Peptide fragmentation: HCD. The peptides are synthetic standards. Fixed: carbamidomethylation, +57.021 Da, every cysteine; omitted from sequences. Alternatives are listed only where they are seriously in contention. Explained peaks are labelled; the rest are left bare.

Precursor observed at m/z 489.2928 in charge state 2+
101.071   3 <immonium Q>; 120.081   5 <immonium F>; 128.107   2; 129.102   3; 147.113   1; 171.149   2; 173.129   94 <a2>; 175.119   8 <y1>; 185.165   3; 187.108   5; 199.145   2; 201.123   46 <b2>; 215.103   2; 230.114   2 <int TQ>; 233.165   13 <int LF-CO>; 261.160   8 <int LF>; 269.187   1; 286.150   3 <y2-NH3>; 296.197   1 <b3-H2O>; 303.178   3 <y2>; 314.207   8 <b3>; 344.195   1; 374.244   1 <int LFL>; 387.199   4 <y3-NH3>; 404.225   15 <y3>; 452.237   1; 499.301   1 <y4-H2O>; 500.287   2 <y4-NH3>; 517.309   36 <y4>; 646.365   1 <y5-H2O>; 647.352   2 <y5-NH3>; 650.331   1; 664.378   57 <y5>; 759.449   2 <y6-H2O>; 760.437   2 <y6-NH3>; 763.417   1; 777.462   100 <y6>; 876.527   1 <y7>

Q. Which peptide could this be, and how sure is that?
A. {"TVLFLTQR": "confident"}

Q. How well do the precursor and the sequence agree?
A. Compared with the calculated m/z (489.2926), the error amounts to +0.5 ppm.